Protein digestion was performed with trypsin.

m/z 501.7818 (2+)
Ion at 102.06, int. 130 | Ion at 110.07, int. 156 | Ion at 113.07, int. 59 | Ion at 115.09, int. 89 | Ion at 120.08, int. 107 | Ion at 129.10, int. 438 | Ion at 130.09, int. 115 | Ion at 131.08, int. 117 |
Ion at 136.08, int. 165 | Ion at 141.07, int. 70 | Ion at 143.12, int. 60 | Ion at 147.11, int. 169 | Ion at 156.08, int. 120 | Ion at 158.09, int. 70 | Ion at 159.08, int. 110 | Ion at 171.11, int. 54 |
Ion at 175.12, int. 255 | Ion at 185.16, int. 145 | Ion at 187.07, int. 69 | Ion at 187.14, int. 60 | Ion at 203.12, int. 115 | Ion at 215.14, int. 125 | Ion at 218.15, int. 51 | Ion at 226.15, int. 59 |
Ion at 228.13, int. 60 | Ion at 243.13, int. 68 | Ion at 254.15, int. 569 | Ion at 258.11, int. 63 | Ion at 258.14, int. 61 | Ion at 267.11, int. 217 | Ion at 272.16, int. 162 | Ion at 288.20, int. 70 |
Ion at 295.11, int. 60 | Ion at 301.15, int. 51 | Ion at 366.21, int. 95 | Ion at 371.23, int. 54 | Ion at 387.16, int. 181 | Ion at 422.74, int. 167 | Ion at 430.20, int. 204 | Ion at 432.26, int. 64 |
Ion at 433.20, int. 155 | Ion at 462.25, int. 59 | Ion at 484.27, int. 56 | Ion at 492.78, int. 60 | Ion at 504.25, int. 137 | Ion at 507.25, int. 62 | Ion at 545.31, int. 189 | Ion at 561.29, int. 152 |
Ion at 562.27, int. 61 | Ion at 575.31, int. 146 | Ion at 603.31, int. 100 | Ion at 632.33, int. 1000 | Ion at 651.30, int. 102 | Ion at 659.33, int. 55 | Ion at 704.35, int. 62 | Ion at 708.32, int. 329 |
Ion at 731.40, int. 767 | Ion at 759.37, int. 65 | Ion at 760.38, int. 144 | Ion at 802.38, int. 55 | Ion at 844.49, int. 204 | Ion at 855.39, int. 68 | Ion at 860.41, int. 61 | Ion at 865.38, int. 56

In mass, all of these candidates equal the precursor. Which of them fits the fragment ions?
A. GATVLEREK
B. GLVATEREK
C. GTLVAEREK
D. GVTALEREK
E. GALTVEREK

C, peptide GTLVAEREK.

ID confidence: confident
Peak labels:
147.11  y1
432.26  y3
561.29  y4
632.33  y5
731.40  y6
366.21  y6++
844.49  y7
422.74  y7++
159.08  b2
272.16  b3
371.23  b4
129.10  y1-H2O
130.09  y1-NH3
258.14  y2-H2O
141.07  b2-H2O
254.15  b3-H2O
131.08  a2
492.78  prec-H2O++
143.12  int(VA-CO)
171.11  int(VA)
187.14  int(TL-CO)
215.14  int(TL)
102.06  immonium E